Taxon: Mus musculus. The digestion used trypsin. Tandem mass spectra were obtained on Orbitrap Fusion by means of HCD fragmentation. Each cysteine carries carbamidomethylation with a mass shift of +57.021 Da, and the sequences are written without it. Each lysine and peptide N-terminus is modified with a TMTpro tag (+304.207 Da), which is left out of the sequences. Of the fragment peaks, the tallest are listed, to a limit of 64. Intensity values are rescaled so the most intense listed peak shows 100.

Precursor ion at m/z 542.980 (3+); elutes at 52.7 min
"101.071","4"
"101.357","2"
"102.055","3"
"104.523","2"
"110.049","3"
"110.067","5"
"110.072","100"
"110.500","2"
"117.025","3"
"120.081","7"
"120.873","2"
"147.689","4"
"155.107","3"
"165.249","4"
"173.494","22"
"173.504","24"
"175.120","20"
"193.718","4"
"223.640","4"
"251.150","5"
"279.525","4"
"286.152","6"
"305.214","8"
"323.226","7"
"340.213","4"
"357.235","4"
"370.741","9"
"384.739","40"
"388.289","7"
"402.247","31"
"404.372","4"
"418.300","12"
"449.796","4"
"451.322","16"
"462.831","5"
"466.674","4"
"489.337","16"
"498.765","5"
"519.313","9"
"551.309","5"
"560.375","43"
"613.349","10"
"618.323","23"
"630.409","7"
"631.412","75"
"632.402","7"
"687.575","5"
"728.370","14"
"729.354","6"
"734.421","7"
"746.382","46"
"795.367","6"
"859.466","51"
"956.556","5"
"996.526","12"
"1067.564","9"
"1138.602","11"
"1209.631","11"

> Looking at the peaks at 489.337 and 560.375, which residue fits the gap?
The distance between the peaks is 71.038, which fits the residue mass of alanine (A), 71.037.

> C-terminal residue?
Arginine (R).

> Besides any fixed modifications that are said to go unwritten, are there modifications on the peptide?
None.

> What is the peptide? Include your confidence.
IAAAHLQTDVQR, very strong, 99%

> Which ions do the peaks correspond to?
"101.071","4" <Imm-Q>
"101.357","2" <none>
"102.055","3" <none>
"104.523","2" <none>
"110.049","3" <none>
"110.067","5" <none>
"110.072","100" <Imm-H>
"110.500","2" <none>
"117.025","3" <none>
"120.081","7" <none>
"120.873","2" <none>
"147.689","4" <none>
"155.107","3" <none>
"165.249","4" <none>
"173.494","22" <none>
"173.504","24" <none>
"175.120","20" <y1>
"193.718","4" <none>
"223.640","4" <none>
"251.150","5" <int(HL)>
"279.525","4" <none>
"286.152","6" <y2-NH3>
"305.214","8" <intact tag>
"323.226","7" <none>
"340.213","4" <none>
"357.235","4" <none>
"370.741","9" <none>
"384.739","40" <b5++>
"388.289","7" <none>
"402.247","31" <y3>
"404.372","4" <none>
"418.300","12" <b1>
"449.796","4" <none>
"451.322","16" <none>
"462.831","5" <none>
"466.674","4" <none>
"489.337","16" <b2>
"498.765","5" <y8++>
"519.313","9" <none>
"551.309","5" <none>
"560.375","43" <b3>
"613.349","10" <b9++>
"618.323","23" <y5>
"630.409","7" <none>
"631.412","75" <b4>
"632.402","7" <none>
"687.575","5" <none>
"728.370","14" <y6-H2O>
"729.354","6" <y6-NH3>
"734.421","7" <none>
"746.382","46" <y6>
"795.367","6" <none>
"859.466","51" <y7>
"956.556","5" <none>
"996.526","12" <y8>
"1067.564","9" <y9>
"1138.602","11" <y10>
"1209.631","11" <y11>

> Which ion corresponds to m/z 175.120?
The peak at m/z 175.120 is y1: the last residue (R), charge 1+.

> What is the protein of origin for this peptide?
Centromere protein O (Cenpo, Q8K015), residues 162 to 173.

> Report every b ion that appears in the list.
b1, b2, b3, b4, b5 and b9.